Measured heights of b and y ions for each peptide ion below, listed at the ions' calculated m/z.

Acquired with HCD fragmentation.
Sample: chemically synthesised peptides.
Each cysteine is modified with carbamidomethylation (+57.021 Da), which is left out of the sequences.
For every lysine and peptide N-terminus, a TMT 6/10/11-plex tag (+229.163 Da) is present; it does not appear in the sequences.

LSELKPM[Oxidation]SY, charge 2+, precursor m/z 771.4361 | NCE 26
343.2543|42.0 b1
416.1486|3.0 y3
430.2863|10.0 b2
513.2014|51.0 y4
515.3391|100.0 b5²⁺
559.3289|34.0 b3
563.8654|7.0 b6²⁺
637.3831|47.0 b7²⁺
672.4130|24.0 b4
680.8992|59.0 b8²⁺
870.4592|19.0 y5
983.5433|20.0 y6
1029.6709|59.0 b5
1112.5859|8.0 y7
1199.6179|36.0 y8

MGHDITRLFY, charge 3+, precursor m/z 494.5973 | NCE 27
182.0812|22.0 y1
278.1492|54.0 b3²⁺
299.6710|13.0 y4²⁺
329.1496|6.0 y2
335.6627|100.0 b4²⁺
361.2107|2.0 b1
392.2047|11.0 b5²⁺
418.2321|34.0 b2
442.7285|2.0 b6²⁺
520.7791|14.0 b7²⁺
532.7798|3.0 y8²⁺
555.2911|9.0 b3
561.2905|2.0 y9²⁺
577.3211|22.0 b8²⁺
598.3348|8.0 y4
650.8553|48.0 b9²⁺
670.3180|17.0 b4
699.3824|73.0 y5
812.4665|55.0 y6
927.4935|68.0 y7

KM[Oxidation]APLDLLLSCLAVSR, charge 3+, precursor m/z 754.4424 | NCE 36
175.1190|15.3 y1
262.1510|6.8 y2
294.2177|6.8 b1²⁺
361.2194|6.8 y3
367.7354|8.5 b2²⁺
403.2539|22.0 b3²⁺
432.2565|11.9 y4
451.7803|3.4 b4²⁺
508.3224|10.2 b5²⁺
545.3406|10.2 y5
565.8358|100.0 b6²⁺
566.3314|47.5 y10²⁺
587.4281|5.1 b1
622.3779|50.8 b7²⁺
678.9199|42.4 b8²⁺
705.3712|20.3 y6
735.4619|11.9 b9²⁺
778.9780|5.1 b10²⁺
792.4033|76.3 y7
805.5006|5.1 b3
858.9933|3.4 b11²⁺
905.4873|71.2 y8
915.5353|3.4 b12²⁺
951.0538|3.4 b13²⁺
1000.5881|1.7 b14²⁺
1018.5714|33.9 y9
1044.1041|1.7 b15²⁺
1130.6644|3.4 b6
1131.6554|40.7 y10
1243.7484|1.7 b7
1246.6824|20.3 y11
1356.8325|1.7 b8
1359.7665|5.1 y12
1456.8192|20.3 y13
1527.8563|5.1 y14

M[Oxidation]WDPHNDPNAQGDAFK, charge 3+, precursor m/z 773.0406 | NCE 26
376.2757|6.0 y1
377.2056|1.0 b1
456.7154|4.0 b5²⁺
513.7369|5.0 b6²⁺
523.3442|7.0 y2
571.2504|21.0 b7²⁺
588.8141|17.0 y9²⁺
594.3813|12.0 y3
619.7767|2.0 b8²⁺
646.3276|1.0 y10²⁺
676.7982|7.0 b9²⁺
678.3119|73.0 b3
703.3491|2.0 y11²⁺
709.4082|4.0 y4
712.3168|10.0 b10²⁺
766.4297|22.0 y5
771.8785|3.0 y12²⁺
775.3646|1.0 b4
776.3460|11.0 b11²⁺
804.8568|3.0 b12²⁺
820.4050|100.0 y13²⁺
862.3702|6.0 b13²⁺
894.4882|10.0 y6
897.8888|3.0 b14²⁺
912.4235|3.0 b5
965.5254|6.0 y7
971.4230|1.0 b15²⁺
1026.4664|1.0 b6
1079.5682|2.0 y8
1141.4934|6.0 b7
1176.6211|17.0 y9
1291.6479|3.0 y10
1405.6909|3.0 y11

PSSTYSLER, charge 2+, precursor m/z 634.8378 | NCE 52
175.1190|100.0 y1
304.1616|8.0 y2
327.2230|2.0 b1
414.2550|15.0 b2
417.2456|5.0 y3
501.2870|21.0 b3
504.2776|8.0 y4
602.3347|29.0 b4
667.3409|3.0 y5
765.3980|11.0 b5
852.4301|5.0 b6
855.4207|3.0 y7

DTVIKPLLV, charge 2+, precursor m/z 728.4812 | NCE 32
231.1703|3.0 y2
345.1971|24.0 b1
441.3072|10.0 y4
446.2448|11.0 b2
508.3312|77.0 b5²⁺
545.3132|17.0 b3
556.8576|7.0 b6²⁺
613.3997|68.0 b7²⁺
658.3973|18.0 b4
669.9417|100.0 b8²⁺
798.5651|14.0 y5
911.6491|9.0 y6
1010.7175|4.0 y7
1015.6552|7.0 b5
1111.7653|8.0 y8

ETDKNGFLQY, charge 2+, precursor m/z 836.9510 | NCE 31
182.0812|2.0 y1
310.1397|4.0 y2
359.2128|13.0 b1
423.2238|1.0 y3
460.2605|4.0 b2
523.7978|13.0 b5²⁺
552.3085|18.0 b6²⁺
575.2874|42.0 b3
625.8427|83.0 b7²⁺
682.3847|77.0 b8²⁺
746.4140|100.0 b9²⁺
932.5453|3.0 b4
1046.5883|5.0 b5
1098.6145|22.0 y7
1103.6097|6.0 b6
1213.6415|3.0 y8
1250.6781|12.0 b7
1314.6891|9.0 y9
1363.7622|9.0 b8

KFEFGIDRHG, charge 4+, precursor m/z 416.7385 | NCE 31
185.1033|4.0 y3²⁺
213.0982|5.0 y2
242.6168|4.0 y4²⁺
294.2177|8.0 b1²⁺
299.1588|6.0 y5²⁺
327.6695|6.0 y6²⁺
367.7519|27.0 b2²⁺
369.1993|12.0 y3
401.2037|3.0 y7²⁺
432.2732|100.0 b3²⁺
484.2263|50.0 y4
484.6186|10.0 b8³⁺
505.8074|20.0 b4²⁺
534.3181|84.0 b5²⁺
590.8602|2.0 b6²⁺
597.3104|12.0 y5
648.3737|6.0 b7²⁺
654.3318|21.0 y6
801.4002|4.0 y7

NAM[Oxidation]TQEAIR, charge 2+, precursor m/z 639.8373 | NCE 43
175.1190|100.0 y1
288.2030|7.0 y2
344.2131|52.0 b1
359.2401|44.0 y3
415.2502|32.0 b2
488.2827|5.0 y4
562.2856|11.0 b3
616.3413|60.0 y5
663.3333|5.0 b4
717.3890|19.0 y6
791.3919|3.0 b5
920.4345|5.0 b6
991.4716|2.0 b7

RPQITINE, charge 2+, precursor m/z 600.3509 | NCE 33
148.0604|11.0 y1
262.1034|49.0 y2
362.7370|8.0 b4²⁺
375.1874|5.0 y3
386.2713|22.0 b1
413.2608|50.0 b5²⁺
469.8029|50.0 b6²⁺
526.8243|100.0 b7²⁺
611.3827|5.0 b3
724.4667|9.0 b4
814.4305|6.0 y7
825.5144|22.0 b5
938.5984|19.0 b6
1052.6414|7.0 b7

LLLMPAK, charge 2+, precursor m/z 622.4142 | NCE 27
343.2543|39.0 b1
376.2757|9.0 y1
447.3128|2.0 y2
456.3383|37.0 b2
544.3656|100.0 y3
569.4224|51.0 b3
675.4061|40.0 y4
700.4629|64.0 b4
788.4902|20.0 y5
868.5527|3.0 b6
901.5742|18.0 y6

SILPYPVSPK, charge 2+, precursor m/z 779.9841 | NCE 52
317.2022|100.0 b1
376.2757|16.0 y1
430.2863|33.0 b2
473.3285|21.0 y2
543.3704|13.0 b3
560.3605|5.0 y3

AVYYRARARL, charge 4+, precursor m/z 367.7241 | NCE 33
132.1019|2.0 y1
288.2030|2.0 y2
293.6928|5.0 y5²⁺
301.2073|100.0 b1
302.5191|3.0 y7³⁺
356.8736|4.0 y8³⁺
359.2401|5.0 y3
370.5521|4.0 b7³⁺
389.8964|7.0 y9³⁺
400.2757|72.0 b2
441.7554|2.0 b5²⁺
446.2648|3.0 b9³⁺
453.2750|5.0 y7²⁺
534.8067|9.0 y8²⁺
555.3245|2.0 b7²⁺
563.3391|17.0 b3
584.3409|8.0 y9²⁺
590.8431|4.0 b8²⁺